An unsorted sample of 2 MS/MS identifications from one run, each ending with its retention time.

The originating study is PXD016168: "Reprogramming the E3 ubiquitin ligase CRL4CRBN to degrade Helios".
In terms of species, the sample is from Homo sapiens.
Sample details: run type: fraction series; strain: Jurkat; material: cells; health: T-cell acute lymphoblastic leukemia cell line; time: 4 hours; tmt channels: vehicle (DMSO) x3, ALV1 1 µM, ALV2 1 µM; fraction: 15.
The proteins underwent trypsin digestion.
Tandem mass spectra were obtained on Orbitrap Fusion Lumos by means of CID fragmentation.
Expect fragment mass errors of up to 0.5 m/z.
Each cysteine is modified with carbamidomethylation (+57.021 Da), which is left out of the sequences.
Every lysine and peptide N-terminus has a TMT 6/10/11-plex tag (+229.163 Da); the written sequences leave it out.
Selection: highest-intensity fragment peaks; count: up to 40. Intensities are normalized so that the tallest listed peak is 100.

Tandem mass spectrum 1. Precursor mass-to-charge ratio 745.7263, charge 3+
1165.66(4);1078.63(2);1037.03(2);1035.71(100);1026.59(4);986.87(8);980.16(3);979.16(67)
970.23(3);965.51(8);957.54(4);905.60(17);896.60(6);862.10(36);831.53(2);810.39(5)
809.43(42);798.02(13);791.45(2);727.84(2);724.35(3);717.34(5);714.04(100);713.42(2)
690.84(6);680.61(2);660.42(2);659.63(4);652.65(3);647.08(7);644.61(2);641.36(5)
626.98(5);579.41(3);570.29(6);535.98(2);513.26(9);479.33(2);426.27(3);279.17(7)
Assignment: GQLNADEISLRPAQSFLM(ox) - confident, 99%
Fragment ions: {"y_2": 279.17, "y_3": 426.27, "y_4": 513.26, "b_9++": 579.41, "b_10-H2O++": 626.98, "y_5": 641.36, "b_5": 713.42, "b_11++": 714.04, "y_7-H2O": 791.45, "y_7": 809.43, "b_14++": 862.10, "b_15-H2O++": 896.60, "b_15++": 905.60, "b_7": 957.54, "y_8": 965.51, "b_16++": 979.16, "b_17-H2O++": 1026.59, "b_17++": 1035.71, "y_9": 1078.63, "y_10": 1165.66}
tR = 163.1 min

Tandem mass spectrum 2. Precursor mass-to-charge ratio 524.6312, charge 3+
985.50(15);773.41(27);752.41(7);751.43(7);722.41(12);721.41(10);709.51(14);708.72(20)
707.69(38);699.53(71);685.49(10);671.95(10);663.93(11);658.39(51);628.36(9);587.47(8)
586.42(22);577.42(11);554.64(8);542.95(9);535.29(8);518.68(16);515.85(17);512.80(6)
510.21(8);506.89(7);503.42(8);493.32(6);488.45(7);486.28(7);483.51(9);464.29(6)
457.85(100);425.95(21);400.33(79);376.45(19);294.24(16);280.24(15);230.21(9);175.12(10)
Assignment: KPDDGISPER - confident, 99%
Fragment ions: {"y_1": 175.12, "b_1++": 294.24, "b_3++": 400.33, "b_4++": 457.85, "b_5++": 486.28, "y_4": 488.45, "y_9++": 493.32, "precursor-H2O+++": 518.68, "b_6++": 542.95, "b_7-H2O++": 577.42, "b_7++": 586.42, "y_6": 658.39, "b_9++": 699.53, "y_7": 773.41, "y_9": 985.50}
tR = 22.0 min